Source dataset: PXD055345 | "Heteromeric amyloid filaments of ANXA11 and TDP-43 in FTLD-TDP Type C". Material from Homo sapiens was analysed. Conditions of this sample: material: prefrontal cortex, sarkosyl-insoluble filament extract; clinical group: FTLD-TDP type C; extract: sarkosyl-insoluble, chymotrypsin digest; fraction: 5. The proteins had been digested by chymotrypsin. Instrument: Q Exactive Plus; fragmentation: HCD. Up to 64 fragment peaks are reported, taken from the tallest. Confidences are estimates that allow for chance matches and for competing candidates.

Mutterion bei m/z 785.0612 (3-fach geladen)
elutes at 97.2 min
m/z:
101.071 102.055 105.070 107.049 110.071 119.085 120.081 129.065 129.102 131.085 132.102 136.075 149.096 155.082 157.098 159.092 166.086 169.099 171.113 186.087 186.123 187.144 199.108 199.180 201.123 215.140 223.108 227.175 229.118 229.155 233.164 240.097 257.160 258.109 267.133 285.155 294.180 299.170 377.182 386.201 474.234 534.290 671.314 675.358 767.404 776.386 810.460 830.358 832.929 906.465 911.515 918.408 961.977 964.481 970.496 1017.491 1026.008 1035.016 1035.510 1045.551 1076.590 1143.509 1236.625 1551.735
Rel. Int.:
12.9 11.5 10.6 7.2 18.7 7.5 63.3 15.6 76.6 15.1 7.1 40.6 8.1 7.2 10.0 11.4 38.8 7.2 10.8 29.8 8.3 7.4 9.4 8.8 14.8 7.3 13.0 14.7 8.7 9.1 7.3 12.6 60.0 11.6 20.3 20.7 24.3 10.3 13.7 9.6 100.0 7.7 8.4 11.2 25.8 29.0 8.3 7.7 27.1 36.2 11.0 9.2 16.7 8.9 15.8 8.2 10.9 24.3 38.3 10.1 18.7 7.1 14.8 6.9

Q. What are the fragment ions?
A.
101.071: a2
102.055: Imm-E
120.081: Imm-F
129.065: b2
166.086: y1
186.087: b3
257.160: a4
267.133: y2
285.155: b4
671.314: b7-H2O
675.358: y11^2+
776.386: y13^2+
832.929: y14^2+
906.465: y15^2+
961.977: y16-NH3^2+
970.496: y16^2+
1026.008: y17-H2O^2+
1035.016: y17^2+
1035.510: b19-NH3^2+
1076.590: y9
1236.625: y10

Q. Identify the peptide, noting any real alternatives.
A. AGGVEQFISDIC(cam)PKKDVLETF (confidence 99%)

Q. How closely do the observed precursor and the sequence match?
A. Theoretical m/z = 785.0630, thus error = -2.3 ppm.

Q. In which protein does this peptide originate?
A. CD9 antigen (CD9, P21926), residues 156 to 176.

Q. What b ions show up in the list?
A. b2, b3 and b4.